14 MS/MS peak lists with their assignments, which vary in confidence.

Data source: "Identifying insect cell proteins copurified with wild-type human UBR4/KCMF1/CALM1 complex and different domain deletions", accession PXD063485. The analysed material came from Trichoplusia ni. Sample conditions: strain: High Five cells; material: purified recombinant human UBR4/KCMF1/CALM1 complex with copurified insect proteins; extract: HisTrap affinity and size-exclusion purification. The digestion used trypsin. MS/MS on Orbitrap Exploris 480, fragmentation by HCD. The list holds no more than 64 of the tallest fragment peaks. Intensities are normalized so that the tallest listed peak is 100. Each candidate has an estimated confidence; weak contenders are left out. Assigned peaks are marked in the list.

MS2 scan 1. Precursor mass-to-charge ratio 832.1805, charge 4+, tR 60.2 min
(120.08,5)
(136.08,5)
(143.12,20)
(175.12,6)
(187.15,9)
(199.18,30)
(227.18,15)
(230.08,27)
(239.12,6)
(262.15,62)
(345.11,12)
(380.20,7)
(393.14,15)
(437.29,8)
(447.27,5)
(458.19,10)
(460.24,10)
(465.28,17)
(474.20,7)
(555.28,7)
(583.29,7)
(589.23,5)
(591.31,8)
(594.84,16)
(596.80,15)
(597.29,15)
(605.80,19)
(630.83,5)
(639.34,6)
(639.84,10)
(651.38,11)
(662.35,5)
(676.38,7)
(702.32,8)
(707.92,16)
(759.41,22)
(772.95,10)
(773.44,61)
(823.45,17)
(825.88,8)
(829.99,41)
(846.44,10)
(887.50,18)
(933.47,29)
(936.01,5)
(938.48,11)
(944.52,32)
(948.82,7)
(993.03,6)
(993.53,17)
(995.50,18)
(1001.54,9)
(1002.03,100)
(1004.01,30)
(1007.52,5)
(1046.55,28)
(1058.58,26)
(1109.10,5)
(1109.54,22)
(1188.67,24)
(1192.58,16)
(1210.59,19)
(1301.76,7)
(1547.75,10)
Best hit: unidentified

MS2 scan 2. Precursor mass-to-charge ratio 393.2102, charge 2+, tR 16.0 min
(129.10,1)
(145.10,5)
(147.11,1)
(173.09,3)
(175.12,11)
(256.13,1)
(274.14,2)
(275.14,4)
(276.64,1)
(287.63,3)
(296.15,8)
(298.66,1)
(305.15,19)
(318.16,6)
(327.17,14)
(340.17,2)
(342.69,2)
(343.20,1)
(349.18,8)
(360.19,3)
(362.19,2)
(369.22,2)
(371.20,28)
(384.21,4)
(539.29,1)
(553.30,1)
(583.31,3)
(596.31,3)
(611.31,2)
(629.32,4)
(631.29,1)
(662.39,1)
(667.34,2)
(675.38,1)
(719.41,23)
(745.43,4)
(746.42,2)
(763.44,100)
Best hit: no reliable match

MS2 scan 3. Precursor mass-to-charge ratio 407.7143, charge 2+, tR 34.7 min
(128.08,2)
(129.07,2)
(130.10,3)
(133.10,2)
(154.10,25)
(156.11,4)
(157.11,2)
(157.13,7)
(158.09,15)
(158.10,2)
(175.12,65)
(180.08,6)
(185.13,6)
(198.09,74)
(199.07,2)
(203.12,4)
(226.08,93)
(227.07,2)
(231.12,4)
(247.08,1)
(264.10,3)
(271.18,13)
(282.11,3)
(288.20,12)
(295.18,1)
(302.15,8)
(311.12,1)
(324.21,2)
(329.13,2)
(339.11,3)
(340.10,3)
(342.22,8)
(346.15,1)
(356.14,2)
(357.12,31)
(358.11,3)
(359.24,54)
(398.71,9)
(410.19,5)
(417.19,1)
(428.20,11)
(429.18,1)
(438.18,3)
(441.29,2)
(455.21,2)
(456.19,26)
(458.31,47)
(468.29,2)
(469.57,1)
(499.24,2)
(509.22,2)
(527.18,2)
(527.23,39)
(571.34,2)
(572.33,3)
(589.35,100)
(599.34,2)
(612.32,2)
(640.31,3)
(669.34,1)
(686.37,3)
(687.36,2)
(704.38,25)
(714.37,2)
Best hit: no confident match

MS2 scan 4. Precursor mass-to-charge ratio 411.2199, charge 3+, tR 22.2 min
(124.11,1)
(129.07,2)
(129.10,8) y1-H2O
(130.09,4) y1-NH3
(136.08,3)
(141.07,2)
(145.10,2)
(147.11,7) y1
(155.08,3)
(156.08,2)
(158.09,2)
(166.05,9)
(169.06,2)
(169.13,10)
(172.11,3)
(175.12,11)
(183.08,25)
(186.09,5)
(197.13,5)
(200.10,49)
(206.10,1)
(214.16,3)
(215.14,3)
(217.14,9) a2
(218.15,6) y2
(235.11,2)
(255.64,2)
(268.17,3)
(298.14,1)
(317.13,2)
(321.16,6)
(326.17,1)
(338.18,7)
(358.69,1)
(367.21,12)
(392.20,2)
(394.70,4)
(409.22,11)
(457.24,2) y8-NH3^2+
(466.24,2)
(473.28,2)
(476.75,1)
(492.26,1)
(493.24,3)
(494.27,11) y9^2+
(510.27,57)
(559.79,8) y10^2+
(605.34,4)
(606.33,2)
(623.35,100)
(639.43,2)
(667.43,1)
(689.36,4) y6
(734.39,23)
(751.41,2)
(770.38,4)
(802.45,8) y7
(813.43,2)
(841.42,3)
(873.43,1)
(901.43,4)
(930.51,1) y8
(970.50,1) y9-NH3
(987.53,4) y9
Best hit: IMGQIERGEAK (confidence 0.90)
Precursor error: -1.0 ppm

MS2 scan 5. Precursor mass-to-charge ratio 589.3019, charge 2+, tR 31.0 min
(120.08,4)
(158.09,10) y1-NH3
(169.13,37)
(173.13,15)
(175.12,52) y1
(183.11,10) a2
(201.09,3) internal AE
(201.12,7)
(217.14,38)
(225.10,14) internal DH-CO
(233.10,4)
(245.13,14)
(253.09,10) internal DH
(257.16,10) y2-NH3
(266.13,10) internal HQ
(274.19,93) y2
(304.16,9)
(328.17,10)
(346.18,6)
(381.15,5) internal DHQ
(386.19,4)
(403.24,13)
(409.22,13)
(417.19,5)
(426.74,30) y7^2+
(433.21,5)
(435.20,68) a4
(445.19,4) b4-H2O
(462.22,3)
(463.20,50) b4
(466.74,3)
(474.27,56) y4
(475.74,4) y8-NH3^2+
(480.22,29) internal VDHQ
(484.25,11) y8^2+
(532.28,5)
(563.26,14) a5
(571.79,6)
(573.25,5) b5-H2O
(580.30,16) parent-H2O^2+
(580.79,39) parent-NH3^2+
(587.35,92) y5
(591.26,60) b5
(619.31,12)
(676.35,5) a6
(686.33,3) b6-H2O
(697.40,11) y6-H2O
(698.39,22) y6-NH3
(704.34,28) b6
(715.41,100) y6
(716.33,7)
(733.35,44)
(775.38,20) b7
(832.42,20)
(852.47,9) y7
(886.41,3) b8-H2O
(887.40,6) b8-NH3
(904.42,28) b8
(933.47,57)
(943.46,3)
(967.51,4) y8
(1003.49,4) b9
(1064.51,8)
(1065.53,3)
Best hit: [Gln->pyro-Glu]-QVDHQLAEVR (confidence 0.99)
Precursor error: +0.4 ppm

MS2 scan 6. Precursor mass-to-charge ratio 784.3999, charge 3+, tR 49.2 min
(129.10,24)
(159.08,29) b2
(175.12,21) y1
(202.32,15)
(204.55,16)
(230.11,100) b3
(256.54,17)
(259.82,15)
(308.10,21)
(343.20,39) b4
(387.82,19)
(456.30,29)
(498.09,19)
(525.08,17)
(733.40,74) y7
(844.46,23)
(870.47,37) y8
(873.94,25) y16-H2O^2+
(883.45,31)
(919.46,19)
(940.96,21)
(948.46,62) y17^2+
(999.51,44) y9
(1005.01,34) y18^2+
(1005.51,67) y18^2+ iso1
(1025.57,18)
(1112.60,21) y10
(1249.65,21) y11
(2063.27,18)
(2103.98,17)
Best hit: SAALLMEESGLHLEHPAAATFR (confidence 0.90)
Precursor error: +1.7 ppm

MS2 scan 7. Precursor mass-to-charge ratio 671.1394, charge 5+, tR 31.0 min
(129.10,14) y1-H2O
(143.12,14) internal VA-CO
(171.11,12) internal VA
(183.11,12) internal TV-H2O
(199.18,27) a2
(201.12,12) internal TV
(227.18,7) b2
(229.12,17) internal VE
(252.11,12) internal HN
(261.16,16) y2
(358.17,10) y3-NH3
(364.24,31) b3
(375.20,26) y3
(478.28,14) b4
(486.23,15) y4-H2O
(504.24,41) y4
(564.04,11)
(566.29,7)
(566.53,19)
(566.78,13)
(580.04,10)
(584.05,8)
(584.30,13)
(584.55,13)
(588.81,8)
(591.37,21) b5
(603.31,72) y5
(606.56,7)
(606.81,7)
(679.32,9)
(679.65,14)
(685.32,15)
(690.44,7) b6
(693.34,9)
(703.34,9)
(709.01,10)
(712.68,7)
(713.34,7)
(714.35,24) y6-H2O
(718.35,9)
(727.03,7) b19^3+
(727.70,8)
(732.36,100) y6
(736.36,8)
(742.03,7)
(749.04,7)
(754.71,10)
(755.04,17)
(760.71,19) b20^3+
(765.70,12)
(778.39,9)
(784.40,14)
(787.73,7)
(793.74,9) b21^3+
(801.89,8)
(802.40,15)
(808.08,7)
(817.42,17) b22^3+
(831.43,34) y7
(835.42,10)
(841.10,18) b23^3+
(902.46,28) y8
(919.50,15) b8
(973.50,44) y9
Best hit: LIHNLVNDQHTNSDHKPTNTVAAVEVENNK (confidence 0.99)
Precursor error: +0.1 ppm

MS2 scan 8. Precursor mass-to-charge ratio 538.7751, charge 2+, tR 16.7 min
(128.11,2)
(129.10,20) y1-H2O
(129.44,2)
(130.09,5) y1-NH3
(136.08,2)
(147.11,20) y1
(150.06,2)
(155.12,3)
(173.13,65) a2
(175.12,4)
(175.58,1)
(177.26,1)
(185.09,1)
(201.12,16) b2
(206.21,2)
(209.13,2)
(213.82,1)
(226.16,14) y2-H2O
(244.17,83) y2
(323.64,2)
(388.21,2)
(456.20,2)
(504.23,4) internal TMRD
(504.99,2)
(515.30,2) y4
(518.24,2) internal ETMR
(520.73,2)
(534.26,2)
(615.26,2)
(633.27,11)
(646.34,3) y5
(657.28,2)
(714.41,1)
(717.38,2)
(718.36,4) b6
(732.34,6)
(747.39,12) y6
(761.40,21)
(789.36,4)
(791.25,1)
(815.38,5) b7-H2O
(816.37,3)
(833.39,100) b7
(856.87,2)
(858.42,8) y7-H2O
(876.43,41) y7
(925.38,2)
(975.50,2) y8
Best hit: TVETMRDPK (confidence 0.99)
Precursor error: +2.3 ppm

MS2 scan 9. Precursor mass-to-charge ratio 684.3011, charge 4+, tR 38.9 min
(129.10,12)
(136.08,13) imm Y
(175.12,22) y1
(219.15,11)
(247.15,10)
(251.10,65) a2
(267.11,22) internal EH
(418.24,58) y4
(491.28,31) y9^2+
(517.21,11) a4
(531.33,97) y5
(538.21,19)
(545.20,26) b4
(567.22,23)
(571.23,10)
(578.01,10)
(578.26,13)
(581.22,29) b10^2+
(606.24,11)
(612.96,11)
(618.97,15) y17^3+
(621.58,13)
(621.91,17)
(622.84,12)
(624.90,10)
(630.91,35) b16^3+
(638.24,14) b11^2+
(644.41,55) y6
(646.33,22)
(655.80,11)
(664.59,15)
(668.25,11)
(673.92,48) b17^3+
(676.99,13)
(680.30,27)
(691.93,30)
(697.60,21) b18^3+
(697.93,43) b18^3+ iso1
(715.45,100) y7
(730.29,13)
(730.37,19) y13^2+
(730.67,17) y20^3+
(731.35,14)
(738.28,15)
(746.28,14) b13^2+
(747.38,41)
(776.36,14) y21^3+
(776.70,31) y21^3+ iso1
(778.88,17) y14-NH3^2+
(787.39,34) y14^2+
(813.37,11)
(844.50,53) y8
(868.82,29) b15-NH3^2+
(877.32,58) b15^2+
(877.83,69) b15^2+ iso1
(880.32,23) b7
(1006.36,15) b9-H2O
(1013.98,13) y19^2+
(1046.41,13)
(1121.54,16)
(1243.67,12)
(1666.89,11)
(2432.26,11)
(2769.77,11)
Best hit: DYEHYGDSGHNSEFDHEAILGSVR (confidence 0.99)
Precursor error: +2.2 ppm

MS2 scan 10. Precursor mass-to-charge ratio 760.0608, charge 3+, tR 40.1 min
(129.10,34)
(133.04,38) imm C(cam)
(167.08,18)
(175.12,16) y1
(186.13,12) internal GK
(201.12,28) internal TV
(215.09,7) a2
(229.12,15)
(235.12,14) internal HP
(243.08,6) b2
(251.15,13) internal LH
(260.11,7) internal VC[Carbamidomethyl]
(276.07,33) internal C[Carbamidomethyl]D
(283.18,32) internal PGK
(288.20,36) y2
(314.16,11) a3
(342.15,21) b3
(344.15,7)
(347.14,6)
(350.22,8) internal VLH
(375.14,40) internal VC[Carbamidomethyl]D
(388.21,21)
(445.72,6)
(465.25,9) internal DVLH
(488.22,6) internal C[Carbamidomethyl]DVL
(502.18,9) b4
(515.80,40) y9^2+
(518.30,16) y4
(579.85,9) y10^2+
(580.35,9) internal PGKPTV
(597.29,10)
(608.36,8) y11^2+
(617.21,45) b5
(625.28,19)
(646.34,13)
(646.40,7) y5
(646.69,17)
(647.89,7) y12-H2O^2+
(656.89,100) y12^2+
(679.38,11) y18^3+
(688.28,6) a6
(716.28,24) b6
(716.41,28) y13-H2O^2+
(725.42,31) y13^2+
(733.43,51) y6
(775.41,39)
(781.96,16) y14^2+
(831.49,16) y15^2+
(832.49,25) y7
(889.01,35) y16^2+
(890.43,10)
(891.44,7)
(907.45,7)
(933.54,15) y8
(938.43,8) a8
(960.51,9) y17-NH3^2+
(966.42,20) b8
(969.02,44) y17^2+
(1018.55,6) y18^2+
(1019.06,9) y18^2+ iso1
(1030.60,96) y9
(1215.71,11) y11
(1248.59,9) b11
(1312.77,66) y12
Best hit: [Gln->pyro-Glu]-QMVC[Carbamidomethyl]DVLHPGKPTVSKTEIR (confidence 0.99)
Precursor error: -0.2 ppm

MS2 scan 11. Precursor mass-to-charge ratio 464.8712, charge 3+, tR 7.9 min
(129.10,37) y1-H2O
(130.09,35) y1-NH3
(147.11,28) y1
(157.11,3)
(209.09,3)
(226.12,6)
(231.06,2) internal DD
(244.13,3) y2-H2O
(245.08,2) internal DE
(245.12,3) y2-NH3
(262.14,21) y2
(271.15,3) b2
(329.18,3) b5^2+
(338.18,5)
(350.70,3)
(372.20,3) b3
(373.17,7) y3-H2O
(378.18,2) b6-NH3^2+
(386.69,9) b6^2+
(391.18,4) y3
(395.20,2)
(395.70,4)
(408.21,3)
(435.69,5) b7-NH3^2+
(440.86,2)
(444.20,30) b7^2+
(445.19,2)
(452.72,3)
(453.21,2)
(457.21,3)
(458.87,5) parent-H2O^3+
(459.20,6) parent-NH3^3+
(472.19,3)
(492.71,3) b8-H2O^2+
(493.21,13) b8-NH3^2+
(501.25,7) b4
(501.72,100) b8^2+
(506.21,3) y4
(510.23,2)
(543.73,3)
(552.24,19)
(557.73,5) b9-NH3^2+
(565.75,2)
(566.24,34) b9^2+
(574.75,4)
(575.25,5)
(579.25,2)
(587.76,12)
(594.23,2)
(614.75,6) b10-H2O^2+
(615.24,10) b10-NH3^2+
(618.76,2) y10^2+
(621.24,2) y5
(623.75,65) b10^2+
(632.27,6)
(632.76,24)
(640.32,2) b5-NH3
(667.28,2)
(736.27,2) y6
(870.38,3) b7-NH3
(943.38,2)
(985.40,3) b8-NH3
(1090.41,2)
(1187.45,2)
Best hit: RNTERDDDEDK (confidence 0.99)
Precursor error: +0.3 ppm

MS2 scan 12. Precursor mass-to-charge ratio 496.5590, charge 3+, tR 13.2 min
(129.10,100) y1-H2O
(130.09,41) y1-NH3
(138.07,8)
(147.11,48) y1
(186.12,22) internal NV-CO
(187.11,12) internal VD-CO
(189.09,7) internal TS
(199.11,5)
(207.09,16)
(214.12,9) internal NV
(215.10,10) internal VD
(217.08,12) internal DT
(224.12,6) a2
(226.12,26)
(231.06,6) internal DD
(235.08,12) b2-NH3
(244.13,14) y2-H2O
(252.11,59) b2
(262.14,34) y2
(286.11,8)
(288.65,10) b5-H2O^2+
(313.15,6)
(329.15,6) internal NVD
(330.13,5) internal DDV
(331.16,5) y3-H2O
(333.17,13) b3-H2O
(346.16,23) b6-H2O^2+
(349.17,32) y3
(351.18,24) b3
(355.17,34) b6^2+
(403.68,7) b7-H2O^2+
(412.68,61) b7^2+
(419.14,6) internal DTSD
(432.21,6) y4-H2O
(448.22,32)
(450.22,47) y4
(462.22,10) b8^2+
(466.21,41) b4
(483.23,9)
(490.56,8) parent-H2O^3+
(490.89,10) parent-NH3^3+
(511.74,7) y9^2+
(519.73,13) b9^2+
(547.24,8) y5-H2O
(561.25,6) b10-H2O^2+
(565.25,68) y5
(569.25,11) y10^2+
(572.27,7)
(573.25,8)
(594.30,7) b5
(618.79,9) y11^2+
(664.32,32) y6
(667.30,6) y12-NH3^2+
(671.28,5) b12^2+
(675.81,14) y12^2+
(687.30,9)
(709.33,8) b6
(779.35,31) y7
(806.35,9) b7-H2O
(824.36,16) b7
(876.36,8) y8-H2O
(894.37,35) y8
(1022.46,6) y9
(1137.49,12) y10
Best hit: HNVDKDDVDTSDK (confidence 0.99)
Precursor error: +1.1 ppm

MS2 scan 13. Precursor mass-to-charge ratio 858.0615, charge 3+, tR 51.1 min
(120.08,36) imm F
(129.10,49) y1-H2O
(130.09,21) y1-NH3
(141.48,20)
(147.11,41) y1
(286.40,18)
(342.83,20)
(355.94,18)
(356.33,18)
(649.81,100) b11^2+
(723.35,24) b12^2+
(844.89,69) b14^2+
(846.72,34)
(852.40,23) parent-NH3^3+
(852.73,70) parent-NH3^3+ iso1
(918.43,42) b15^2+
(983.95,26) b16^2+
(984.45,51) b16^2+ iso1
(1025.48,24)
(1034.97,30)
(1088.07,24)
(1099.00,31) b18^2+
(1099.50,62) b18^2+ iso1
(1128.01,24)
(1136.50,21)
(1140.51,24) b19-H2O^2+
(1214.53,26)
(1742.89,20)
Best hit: ENDRNRDGLIDFNEFMTETQK (confidence 0.90)
Precursor error: -1.3 ppm

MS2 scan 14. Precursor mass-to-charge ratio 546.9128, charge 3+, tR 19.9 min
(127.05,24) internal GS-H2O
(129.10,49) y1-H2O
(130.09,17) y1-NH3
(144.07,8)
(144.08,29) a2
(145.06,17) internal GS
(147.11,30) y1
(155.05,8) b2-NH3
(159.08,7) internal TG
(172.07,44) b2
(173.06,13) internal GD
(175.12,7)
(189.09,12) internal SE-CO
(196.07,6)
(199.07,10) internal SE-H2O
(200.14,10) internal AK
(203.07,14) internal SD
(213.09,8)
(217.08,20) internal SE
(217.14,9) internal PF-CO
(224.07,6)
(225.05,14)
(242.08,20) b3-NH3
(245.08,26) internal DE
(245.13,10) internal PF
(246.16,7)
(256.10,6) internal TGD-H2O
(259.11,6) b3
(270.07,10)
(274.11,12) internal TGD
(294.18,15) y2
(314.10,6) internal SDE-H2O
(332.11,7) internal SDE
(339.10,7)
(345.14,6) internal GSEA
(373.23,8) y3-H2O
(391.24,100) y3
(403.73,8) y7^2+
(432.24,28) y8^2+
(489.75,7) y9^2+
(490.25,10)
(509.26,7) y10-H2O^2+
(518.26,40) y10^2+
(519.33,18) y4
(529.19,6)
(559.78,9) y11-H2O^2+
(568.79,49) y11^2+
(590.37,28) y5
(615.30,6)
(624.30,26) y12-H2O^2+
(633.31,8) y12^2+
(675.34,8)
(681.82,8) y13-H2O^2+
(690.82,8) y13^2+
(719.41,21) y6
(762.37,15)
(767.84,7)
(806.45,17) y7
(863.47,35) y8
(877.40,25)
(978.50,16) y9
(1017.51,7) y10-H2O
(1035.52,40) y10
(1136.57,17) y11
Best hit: NGSDETGDGSEAKPFK (confidence 0.99)
Precursor error: -0.2 ppm